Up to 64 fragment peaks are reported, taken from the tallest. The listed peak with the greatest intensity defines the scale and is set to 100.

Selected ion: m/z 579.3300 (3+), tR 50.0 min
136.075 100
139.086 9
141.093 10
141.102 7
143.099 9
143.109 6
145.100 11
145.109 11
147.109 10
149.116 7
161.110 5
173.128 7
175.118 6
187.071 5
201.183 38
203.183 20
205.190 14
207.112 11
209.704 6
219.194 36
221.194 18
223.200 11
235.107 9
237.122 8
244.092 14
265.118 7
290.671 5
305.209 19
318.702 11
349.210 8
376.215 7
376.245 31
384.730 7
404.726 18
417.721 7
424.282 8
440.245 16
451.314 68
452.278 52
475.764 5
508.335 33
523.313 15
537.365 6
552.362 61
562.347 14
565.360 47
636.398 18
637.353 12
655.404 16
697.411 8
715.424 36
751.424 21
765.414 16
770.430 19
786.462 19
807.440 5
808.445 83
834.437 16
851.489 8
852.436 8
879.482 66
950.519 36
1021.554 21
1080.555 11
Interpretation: (itraq8)-FLADGAAAYTK(itraq8) - 99%
Molecular formula: C66[13C]14H126N18[15N]2O22 | Monoisotopic mass: 1734.9766 Da | Precursor mass error: -4.8 ppm | Bond coverage: 10 of 10 | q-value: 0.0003 | Observed mass: 1734.968 Da | Residues whose order the peaks leave open: none
Labelled peaks:
136.075 100 Imm-Y
139.086 9 none
141.093 10 none
141.102 7 none
143.099 9 none
143.109 6 none
145.100 11 none
145.109 11 none
147.109 10 none
149.116 7 none
161.110 5 none
173.128 7 none
175.118 6 none
187.071 5 AD internal
201.183 38 none
203.183 20 none
205.190 14 none
207.112 11 AY-CO internal
209.704 6 none
219.194 36 none
221.194 18 none
223.200 11 none
235.107 9 AY internal
237.122 8 YT-CO internal
244.092 14 ADG internal
265.118 7 YT internal
290.671 5 none
305.209 19 cleaved tag
318.702 11 none
349.210 8 y3-H2O 2+
376.215 7 none
376.245 31 none
384.730 7 y4-H2O 2+
404.726 18 none
417.721 7 none
424.282 8 a1
440.245 16 none
451.314 68 y1
452.278 52 b1
475.764 5 none
508.335 33 none
523.313 15 none
537.365 6 a2
552.362 61 y2
562.347 14 none
565.360 47 b2
636.398 18 b3
637.353 12 none
655.404 16 none
697.411 8 y3-H2O
715.424 36 y3
751.424 21 b4
765.414 16 none
770.430 19 none
786.462 19 y4
807.440 5 none
808.445 83 b5
834.437 16 none
851.489 8 a6
852.436 8 none
879.482 66 b6
950.519 36 b7
1021.554 21 b8
1080.555 11 none

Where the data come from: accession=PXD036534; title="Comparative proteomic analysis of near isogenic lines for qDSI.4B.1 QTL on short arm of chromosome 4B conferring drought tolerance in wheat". This one is from Triticum aestivum. Conditions of this sample: strain: near-isogenic line pair qDSI.4B.1-8; material: flag leaf; time: 7 days after anthesis; fraction: 8. For digestion, trypsin was used. Measurements were performed with Q Exactive HF as the instrument.